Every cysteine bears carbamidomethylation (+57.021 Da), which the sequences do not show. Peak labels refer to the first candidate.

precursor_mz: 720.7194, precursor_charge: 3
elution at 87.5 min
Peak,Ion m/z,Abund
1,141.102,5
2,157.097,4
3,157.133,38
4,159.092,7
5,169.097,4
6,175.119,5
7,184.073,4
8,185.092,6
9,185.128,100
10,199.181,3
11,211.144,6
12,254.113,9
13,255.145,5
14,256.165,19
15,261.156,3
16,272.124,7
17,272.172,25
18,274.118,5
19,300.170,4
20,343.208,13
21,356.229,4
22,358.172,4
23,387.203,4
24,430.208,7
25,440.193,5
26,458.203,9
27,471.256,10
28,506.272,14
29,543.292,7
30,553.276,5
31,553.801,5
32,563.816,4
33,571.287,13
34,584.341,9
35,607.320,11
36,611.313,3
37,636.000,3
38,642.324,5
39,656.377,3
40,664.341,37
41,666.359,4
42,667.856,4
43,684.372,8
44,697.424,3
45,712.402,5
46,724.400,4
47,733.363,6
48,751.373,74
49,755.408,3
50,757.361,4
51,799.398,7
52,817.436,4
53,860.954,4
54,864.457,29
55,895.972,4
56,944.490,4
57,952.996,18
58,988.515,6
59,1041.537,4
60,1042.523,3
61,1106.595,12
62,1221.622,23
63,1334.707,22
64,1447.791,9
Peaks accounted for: 141.102 = int. AP-CO; 157.097 = int. PS-CO; 157.133 = a2; 159.092 = immonium W; 169.097 = int. AP; 175.119 = y1; 185.092 = int. PS; 185.128 = b2; 254.113 = int. PSS-H2O; 255.145 = y2-NH3; 256.165 = b3; 272.124 = int. PSS; 272.172 = y2; 274.118 = int. SW; 300.170 = int. WL; 343.208 = y3; 356.229 = int. K[+114.0429]L; 358.172 = int. DK[+114.0429]; 387.203 = int. SWL; 458.203 = int. PSSW; 471.256 = int. LDK[+114.0429]; 506.272 = y4; 553.801 = y9^2; 571.287 = int. PSSWL; 584.341 = int. LLDK[+114.0429]; 607.320 = y5; 611.313 = y10^2; 664.341 = y6; 667.856 = y11^2; 684.372 = int. PSSWLL; 724.400 = y12^2; 733.363 = y7-H2O; 751.373 = y7; 817.436 = y13^2; 860.954 = y14^2; 864.457 = y8; 944.490 = y16-NH3^2; 952.996 = y16^2; 988.515 = y17^2; 1106.595 = y9; 1221.622 = y10; 1334.707 = y11; 1447.791 = y12
Sequence: LAAPSSWLLDK[+114.0429]LSGTYAPR
Certainty: almost certain
Mods: a diglycine remnant of ubiquitin on K11
Elemental formula: C98H154N26O29
Matched intensity: 86%
Bonds covered: 16 of 18
Protein: 40S ribosomal protein S4 (A0A0F7SUM4)
Location: 12-30
Protein's organism: Phaffia rhodozyma

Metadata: The analysed material came from Phaffia rhodozyma. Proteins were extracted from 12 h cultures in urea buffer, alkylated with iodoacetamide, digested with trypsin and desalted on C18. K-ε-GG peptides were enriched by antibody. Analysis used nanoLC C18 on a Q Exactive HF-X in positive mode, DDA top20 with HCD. Sample details: strain: CBS 6938; material: cells; time: 12 h culture; extract: K-ε-GG ubiquitin remnant peptide enrichment. The digest was prepared with trypsin. These are HCD spectra acquired on Q Exactive HF-X.